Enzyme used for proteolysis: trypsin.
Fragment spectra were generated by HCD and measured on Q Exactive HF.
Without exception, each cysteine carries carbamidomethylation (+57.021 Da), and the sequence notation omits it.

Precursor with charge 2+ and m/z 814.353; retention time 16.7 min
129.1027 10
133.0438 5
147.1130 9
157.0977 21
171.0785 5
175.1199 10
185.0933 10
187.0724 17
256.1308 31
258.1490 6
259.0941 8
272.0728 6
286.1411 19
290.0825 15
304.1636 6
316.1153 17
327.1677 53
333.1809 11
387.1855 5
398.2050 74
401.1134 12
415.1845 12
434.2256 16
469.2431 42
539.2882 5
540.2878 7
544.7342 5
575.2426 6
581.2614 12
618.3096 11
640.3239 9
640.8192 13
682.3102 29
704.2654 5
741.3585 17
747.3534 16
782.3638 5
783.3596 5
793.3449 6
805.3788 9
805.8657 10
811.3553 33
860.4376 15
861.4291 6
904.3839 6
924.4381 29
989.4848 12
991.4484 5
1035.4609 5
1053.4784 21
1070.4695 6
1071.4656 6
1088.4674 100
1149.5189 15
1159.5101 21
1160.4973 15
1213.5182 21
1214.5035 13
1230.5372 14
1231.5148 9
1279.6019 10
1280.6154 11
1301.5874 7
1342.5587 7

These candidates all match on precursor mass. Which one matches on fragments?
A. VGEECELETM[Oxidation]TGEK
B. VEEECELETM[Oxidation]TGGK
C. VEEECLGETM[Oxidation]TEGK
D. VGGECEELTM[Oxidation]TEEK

Answer: A (VGEECELETM[Oxidation]TGEK). Count of matched b and y ions: 14 for A, 1 for B, 6 for C and 2 for D.

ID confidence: secure
Peak identities:
147.1130,y(1) +K
333.1809,y(3) +GE
434.2256,y(4) +T
581.2614,y(5) +M[Oxidation]
682.3102,y(6) +T
811.3553,y(7) +E
924.4381,y(8) +L
1053.4784,y(9) +E
1213.5182,y(10) +C
1342.5587,y(11) +E
157.0977,b(2) +VG
286.1411,b(3) +E
415.1845,b(4) +E
704.2654,b(6) +CE
618.3096,y(6)-CH4SO
747.3534,y(7)-CH4SO
793.3449,y(7)-H2O
860.4376,y(8)-CH4SO
989.4848,y(9)-CH4SO
1035.4609,y(9)-H2O
1149.5189,y(10)-CH4SO
1231.5148,b(11)-CH4SO
129.1027,a(2)
258.1490,a(3)
316.1153,int GEE
133.0438,immonium C(cam)